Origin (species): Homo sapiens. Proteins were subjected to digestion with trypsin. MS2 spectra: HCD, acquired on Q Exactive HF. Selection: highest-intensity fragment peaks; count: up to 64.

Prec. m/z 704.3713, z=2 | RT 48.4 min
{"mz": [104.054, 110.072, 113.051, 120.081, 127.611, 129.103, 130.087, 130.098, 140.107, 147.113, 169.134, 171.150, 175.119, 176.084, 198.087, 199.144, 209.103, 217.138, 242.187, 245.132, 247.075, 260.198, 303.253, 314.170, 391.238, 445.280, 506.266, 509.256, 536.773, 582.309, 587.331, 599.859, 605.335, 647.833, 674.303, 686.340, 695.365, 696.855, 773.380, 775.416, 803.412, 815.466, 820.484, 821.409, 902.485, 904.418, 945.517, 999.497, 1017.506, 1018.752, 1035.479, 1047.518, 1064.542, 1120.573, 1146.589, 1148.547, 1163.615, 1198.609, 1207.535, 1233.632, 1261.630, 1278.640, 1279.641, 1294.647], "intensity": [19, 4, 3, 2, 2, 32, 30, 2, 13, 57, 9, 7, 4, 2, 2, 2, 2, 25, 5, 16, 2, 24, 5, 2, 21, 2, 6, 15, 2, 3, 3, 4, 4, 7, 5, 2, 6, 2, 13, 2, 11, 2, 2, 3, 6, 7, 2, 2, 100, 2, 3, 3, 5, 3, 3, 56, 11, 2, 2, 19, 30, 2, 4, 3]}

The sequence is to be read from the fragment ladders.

Taking the precursor at m/z 704.3713 with its charge of 2+, we get a neutral mass of 1406.728 Da.

y ladder, starting at 19.018 for water plus a proton, read from the C-terminus:
y1 147.113: +128.095 = K
y2 260.198: +113.085 = L/I
y3 391.238: +131.040 = M
y4 506.266: +115.028 = D
y5 605.335: +99.069 = V
y7 821.409: +216.074 = a gap that could be C + L/I, or D + T, or E + S
y9 1064.542: +243.133 = a gap that could be D + K, or R + S
y10 1163.615: +99.073 = V
y11 1294.647: +131.032 = M
Step from the final y ion to the whole peptide (MH+): 113.09 = L/I

We read the b series from the N-terminus, starting from a proton (1.007):
b2 245.132: +244.125 = a gap that could be F + P, or L/I + M
b 587.331: +342.199 = a gap that could be R + W
b 803.412: +216.081 = a gap that could be C + L/I, or D + T, or E + S
b 902.485: +99.073 = V
b 1017.506: +115.021 = D
b 1148.547: +131.041 = M
b 1261.630: +113.083 = L/I
Gap between the last b ion and the whole peptide (MH+, less water): 128.09 = K

So far the sequence reads LMV(243.133 Da)(216.081 Da)VDMLK, with masses in place of the unread parts. L is written for L/I.

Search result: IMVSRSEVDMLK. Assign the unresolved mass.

SR accounts for the 243.133 gap (calc. 243.133).
SE accounts for the 216.081 gap (calc. 216.075).
Peptide mass: 1406.726 Da (calculated).

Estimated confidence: very strong, 99%
Peak annotations:
104.054,immonium M
129.103,y_1-H2O
130.087,y_1-NH3
147.113,y_1
217.138,a_2
242.187,y_2-H2O
245.132,b_2
247.075,internal-DM
260.198,y_2
391.238,y_3
506.266,y_4
509.256,b_9++
582.309,y_10++
587.331,b_5
605.335,y_5
647.833,y_11++
695.365,parent-H2O++
775.416,a_7
803.412,b_7
821.409,y_7
902.485,b_8
999.497,b_9-H2O
1017.506,b_9
1047.518,y_9-NH3
1064.542,y_9
1146.589,y_10-NH3
1148.547,b_10
1163.615,y_10
1233.632,a_11
1261.630,b_11
1294.647,y_11